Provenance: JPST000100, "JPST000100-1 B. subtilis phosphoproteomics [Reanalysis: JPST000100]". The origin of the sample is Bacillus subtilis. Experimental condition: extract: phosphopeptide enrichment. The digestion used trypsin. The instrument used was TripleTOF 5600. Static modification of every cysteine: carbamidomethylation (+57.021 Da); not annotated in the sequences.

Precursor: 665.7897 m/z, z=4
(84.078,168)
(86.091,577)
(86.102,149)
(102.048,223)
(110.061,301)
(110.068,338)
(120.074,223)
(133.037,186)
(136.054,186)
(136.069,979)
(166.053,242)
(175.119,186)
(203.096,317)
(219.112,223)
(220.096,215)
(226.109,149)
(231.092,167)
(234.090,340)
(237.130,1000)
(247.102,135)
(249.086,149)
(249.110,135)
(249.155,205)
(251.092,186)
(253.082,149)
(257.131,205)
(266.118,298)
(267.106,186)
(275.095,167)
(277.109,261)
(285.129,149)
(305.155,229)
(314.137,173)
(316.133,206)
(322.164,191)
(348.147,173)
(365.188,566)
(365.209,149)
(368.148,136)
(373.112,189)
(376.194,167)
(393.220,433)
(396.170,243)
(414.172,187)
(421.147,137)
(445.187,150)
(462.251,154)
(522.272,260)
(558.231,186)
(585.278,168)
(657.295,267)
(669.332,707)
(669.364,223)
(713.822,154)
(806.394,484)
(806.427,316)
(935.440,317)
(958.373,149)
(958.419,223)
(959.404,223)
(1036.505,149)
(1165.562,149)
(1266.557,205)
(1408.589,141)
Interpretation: VHQYEEGDYICTETEHFEAFR [99%]
Modified residues: only the fixed ones
Formula: C117H162N30O40S
Theoretical neutral mass: 2659.1285 Da
Precursor error: +0.4 ppm
Matched intensity: 37%
Source protein: Uncharacterized protein YdjG (ydjG, O34434)
Position in protein: 158-178
Species: Bacillus subtilis
Neutral mass: 2659.130 Da
What each peak is:
Imm-H: 110.07
y1: 175.12
b2: 237.13
y2-NH3: 305.16
b3: 365.19
y3-NH3: 376.19
y3: 393.22
EHF internal: 414.17
y4: 522.27
HQYE internal: 558.23
b5: 657.30
y5: 669.33
y6: 806.39
y7: 935.44
b8: 958.37
y8: 1036.51
y10: 1266.56
y11-H2O: 1408.59